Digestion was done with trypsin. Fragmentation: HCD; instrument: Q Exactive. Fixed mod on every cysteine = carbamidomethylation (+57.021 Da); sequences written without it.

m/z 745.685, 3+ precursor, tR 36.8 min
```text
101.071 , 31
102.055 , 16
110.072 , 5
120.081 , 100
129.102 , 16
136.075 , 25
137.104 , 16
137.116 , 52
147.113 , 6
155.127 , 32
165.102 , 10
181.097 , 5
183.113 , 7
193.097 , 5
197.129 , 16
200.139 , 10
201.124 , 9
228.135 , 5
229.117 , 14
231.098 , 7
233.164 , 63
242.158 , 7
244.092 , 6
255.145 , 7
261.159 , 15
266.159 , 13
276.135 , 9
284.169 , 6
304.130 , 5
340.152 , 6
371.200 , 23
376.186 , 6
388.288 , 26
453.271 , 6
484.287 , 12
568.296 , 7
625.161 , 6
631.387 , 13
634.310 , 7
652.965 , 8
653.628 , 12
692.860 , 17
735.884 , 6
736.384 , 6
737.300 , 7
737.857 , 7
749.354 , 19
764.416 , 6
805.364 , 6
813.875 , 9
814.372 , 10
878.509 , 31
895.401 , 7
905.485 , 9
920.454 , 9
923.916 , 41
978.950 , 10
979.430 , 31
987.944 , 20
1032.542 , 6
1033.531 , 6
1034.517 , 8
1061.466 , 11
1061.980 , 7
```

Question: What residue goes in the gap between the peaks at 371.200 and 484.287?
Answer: Difference 113.087, in line with leucine or isoleucine (L/I) (residue mass 113.084).

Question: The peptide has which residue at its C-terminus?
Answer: Lysine (K).

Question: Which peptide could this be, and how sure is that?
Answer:
  LFQGYETEER[Label:13C(6)15N(4)]EETELSEK[Label:13C(6)15N(2)]: secure

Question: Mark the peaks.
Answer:
101.071	imm Q
102.055	imm E
120.081	imm F
136.075	imm Y
137.116	y1-H2O
155.127	y1
183.113	int. LS-H2O
201.124	int. LS
231.098	int. ET
233.164	a2
261.159	b2
266.159	y2-H2O
276.135	int. FQ
284.169	y2
371.200	y3
484.287	y4
634.310	y10^2
749.354	y12^2
805.364	y13-NH3^2
813.875	y13^2
814.372	y13^2 isotope
895.401	y14^2
923.916	y15^2
978.950	y16-H2O^2
979.430	y16-NH3^2
987.944	y16^2

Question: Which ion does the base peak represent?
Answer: The peak at m/z 120.081 comes from imm F, that is, the immonium ion of phenylalanine.

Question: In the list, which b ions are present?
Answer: b2.

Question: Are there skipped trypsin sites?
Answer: No site was missed.